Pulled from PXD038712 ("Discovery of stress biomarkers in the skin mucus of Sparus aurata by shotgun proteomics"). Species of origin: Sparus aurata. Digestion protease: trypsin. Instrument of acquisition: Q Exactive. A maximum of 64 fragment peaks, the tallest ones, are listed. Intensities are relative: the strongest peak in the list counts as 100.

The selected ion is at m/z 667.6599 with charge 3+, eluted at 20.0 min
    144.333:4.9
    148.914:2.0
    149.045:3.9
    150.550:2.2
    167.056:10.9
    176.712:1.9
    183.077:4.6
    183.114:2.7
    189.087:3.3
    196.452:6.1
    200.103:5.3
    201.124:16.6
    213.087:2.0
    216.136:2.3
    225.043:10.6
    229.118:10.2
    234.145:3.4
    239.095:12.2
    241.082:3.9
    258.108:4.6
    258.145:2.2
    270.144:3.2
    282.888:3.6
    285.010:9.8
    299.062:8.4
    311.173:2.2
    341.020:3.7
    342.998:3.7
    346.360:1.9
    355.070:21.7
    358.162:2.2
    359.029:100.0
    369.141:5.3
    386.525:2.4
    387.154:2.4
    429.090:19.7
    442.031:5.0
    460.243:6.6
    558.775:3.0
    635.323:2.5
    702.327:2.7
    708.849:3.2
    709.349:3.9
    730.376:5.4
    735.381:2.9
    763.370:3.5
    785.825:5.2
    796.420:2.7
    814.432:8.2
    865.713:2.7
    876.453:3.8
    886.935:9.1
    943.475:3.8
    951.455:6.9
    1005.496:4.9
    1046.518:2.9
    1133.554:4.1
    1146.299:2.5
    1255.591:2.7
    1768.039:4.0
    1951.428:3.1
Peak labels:
mz,ion
201.124,a(2)
216.136,y(2)-H2O
229.118,b(2)
234.145,y(2)
358.162,b(3)
460.243,y(4)
635.323,y(11)-H2O++
708.849,y(12)++
709.349,y(12)++ isotope
796.420,y(7)-H2O
814.432,y(7)
886.935,y(15)++
943.475,y(8)
951.455,y(16)++
Candidate peptides:
* VEEQVEESKEPEKPESK | 99%
PTMs: none; Formula: C84H137N21O35; Monoisotopic mass: 1999.9586 Da; Taxon: Sparus aurata; Observed mass: 1999.958 Da